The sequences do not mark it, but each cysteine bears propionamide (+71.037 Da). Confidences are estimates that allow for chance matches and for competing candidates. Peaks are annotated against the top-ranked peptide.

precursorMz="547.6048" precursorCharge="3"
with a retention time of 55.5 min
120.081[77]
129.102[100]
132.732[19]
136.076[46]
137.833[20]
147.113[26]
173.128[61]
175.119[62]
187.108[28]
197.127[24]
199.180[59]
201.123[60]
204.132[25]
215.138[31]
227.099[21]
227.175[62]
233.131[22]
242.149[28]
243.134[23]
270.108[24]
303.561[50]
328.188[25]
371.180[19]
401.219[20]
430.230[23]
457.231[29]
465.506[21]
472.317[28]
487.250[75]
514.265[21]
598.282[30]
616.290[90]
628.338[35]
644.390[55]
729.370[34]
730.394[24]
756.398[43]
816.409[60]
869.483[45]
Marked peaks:
y1-H2O	129.102
y1	147.113
a2	187.108
y2	204.132
internal GPD	270.108
b3	328.188
y4	430.230
b4	457.231
y5	487.250
y6-H2O	598.282
y6	616.290
y7	729.370
y8	816.409
First choice: VDIEGPDVSLEGPEGK 0.95
PTMs: none; Elemental formula: C70H113N17O28; Precursor error: -0.9 ppm; Cleavages seen: 9 of 15; Species: Bos taurus; Precursor neutral mass: 1639.793 Da

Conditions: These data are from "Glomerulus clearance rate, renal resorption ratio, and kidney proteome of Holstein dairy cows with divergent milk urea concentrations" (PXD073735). Organism(s): Bos taurus. The sample: strain: German Holstein; material: kidney cortex and medulla; medium: total mixed ration, 15% crude protein. Digestion of the proteins employed trypsin. What were the spectra measured on? Q Exactive HF.